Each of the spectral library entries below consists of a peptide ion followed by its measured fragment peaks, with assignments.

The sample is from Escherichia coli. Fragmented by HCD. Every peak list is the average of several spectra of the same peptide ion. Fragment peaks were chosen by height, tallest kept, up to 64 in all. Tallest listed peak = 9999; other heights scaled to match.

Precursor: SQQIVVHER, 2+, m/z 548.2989
101.071  3928 [Imm-Q]
102.055  1006 [Imm-E]
105.066  6459
110.071  4438 [Imm-H]
112.087  960 [Imm-R-NH3]
115.087  902
120.081  3591
129.066  1096
129.102  3852
130.086  1165
136.076  7924
147.113  2409
157.133  2793
158.092  1017 [y1-NH3]
159.076  970
175.119  8276 [y1]
181.061  2717
185.129  3110
187.144  4406
189.087  895
197.129  1113
199.072  1701 [b2-NH3]
211.144  831
214.154  1374 [int(QI-CO)]
215.139  3891
216.098  8568 [b2]
218.150  912
232.140  849
237.135  1081 [int(VH)]
239.114  1055 [int(HE-CO)]
242.150  1112 [int(QI)]
246.156  893
253.093  820
254.150  1203
267.108  1770 [int(HE)]
272.160  1645
283.144  4641
300.150  1788
304.161  2010 [y2]
311.139  1454
325.187  1975
327.129  1777 [b3-NH3]
333.188  1479
336.204  1070 [int(VVH)]
344.156  4023 [b3]
393.180  1743
424.193  3203 [y3-NH3]
431.749  1108 [y7-H2O 2+]
432.242  1265 [y7-NH3 2+]
441.220  4245 [y3]
457.240  815 [b4]
462.230  1925
467.211  908
523.264  1527 [y4-NH3]
540.289  5844 [y4]
599.289  3603
622.330  937 [y5-NH3]
639.357  9999 [y5]
714.316  1910
752.440  6406 [y6]
785.353  3554
863.472  1875 [y7-NH3]
880.500  7104 [y7]
932.420  1056
Est. probability: 99%

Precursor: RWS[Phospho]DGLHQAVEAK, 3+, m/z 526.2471
110.072  9999 [Imm-H]
112.087  450 [Imm-R-NH3]
120.081  774
129.102  6625 [y1-H2O]
130.087  3974 [y1-NH3]
136.062  596
136.076  1837
143.118  782
147.113  4841 [y1]
152.057  860
175.119  1346
200.103  483 [int(QA)]
200.139  1056 [y2-H2O]
201.124  718 [y2-NH3]
218.150  6518 [y2]
229.118  414 [int(VE)]
266.125  751 [int(HQ)]
299.172  428 [int(QAV)]
329.182  956 [y3-H2O]
343.188  738 [b2]
347.193  734 [y3]
391.712  2098 [y7 2+]
403.707  913
412.209  842 [b3-H3PO4]
417.704  1727 [b7-H3PO4 2+]
426.218  1114
446.261  606 [y4]
452.695  674
466.693  881 [b7 2+]
467.736  531
475.206  655
476.765  807 [y9 2+]
481.733  3928 [b8-H3PO4 2+]
487.914  729
493.589  3803 [p-H3PO4 3+]
499.592  604
508.249  500
508.741  496
509.237  521
517.253  4438 [b9-H3PO4 2+]
517.299  1824 [y5]
530.722  2229 [b8 2+]
552.789  674
565.273  529
566.240  2324 [b9 2+]
566.787  1493 [b10-H3PO4 2+]
584.258  1398 [b5-H3PO4]
615.775  531 [b10 2+]
622.796  647
625.214  599 [b4]
627.346  550 [y6-H2O]
628.331  1136 [y6-NH3]
631.308  2107 [b11-H3PO4 2+]
645.358  2082 [y6]
666.827  580 [b12-H3PO4 2+]
669.348  1982
680.299  492 [b11 2+]
682.235  436 [b5]
697.342  3869 [b6-H3PO4]
767.324  718 [a6]
782.416  700 [y7]
795.320  1068 [b6]
834.401  1330 [b7-H3PO4]
932.378  489 [b7]
Est. probability: 99%

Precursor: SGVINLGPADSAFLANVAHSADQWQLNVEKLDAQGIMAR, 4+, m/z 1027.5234
284.126  1707 [int(PAD)]
312.194  900
313.154  826
329.221  1404
341.148  2338 [int(GPAD)]
341.221  900 [int(INL)]
355.164  813
358.175  1154
377.199  882 [y3]
426.238  1959
454.233  5143 [b5-NH3]
471.260  2997 [b5]
511.255  965
539.325  1302
547.307  1094 [y5]
556.350  873
567.319  2453 [b6-NH3]
585.346  1338
624.342  1330 [b7-NH3]
641.366  848 [b7]
675.364  851 [y6]
746.403  4125 [y7]
783.476  1116
828.437  1347
829.441  2958
830.425  1001
861.432  2835 [y8]
960.501  1484
974.516  3007 [y9]
1000.530  1585 [y17 2+]
1009.516  1385
1061.877  1022 [y29 3+]
1073.580  923
1093.564  831 [y19 2+]
1100.225  855 [y30 3+]
1102.610  2151 [y10]
1122.570  1049
1124.567  863
1137.084  1791 [y20 2+]
1150.582  1190
1156.255  5624 [y32 3+]
1156.921  8860
1169.590  2144
1175.262  9999 [y33 3+]
1205.615  2488 [y21 2+]
1212.956  1910 [y34 3+]
1231.655  3379 [y11]
1241.135  3125 [y22 2+]
1250.967  1514 [y35 3+]
1276.650  1408
1290.661  1059 [y23 2+]
1330.722  1377 [y12]
1347.689  2209 [y24 2+]
1383.215  3206 [y25 2+]
1384.203  3333
1389.714  1354
1439.753  1993 [y26 2+]
1444.771  2360 [y13]
1446.754  992
1484.782  2224
1513.282  1669 [y27 2+]
1548.799  869 [y28 2+]
1557.864  1435 [y14]
1685.887  1088
Est. probability: 99%